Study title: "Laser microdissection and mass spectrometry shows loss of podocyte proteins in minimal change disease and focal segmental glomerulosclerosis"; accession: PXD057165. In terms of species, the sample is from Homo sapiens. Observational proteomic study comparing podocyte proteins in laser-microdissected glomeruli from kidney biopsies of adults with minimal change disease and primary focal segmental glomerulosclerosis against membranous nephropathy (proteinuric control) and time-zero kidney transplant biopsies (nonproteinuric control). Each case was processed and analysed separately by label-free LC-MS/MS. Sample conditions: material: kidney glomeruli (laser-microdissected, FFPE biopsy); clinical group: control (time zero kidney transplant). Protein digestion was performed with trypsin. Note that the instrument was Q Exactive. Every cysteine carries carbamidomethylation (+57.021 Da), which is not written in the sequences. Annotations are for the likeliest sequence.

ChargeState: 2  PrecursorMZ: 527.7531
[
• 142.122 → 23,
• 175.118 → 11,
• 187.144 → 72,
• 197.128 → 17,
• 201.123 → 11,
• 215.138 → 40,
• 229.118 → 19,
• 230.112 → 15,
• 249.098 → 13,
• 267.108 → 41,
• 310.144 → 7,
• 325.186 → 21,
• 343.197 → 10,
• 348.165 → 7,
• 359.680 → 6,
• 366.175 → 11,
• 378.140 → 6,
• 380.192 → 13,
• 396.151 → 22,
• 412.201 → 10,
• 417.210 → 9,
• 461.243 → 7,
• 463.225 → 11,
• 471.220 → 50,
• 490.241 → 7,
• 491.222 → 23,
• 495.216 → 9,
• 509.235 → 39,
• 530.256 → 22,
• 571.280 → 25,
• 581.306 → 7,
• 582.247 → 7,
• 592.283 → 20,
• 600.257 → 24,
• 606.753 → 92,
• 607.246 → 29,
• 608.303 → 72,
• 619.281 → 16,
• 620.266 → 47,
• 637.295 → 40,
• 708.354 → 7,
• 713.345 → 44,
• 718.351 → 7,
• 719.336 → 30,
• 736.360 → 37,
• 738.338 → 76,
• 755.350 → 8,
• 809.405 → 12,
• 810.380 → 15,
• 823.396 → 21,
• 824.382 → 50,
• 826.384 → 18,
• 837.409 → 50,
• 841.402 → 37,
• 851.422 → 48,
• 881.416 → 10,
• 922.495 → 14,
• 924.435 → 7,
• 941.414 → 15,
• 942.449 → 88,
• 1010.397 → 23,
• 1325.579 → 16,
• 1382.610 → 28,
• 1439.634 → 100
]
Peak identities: 592.283 (y5) | 229.118 (b2) | 826.384 (y7) | 941.414 (y8) | 175.118 (y1) | 201.123 (a2) | 463.225 (b4) | 755.350 (y6) | 461.243 (y4)
Likeliest peptide: IDAYMAQSR (high, 90%)
Elemental formula: C44H71N13O15S
Explained intensity: 7%
Species: Homo sapiens
Observed mass: 1053.492 Da
Order not fixed by the main ion series: A6-S8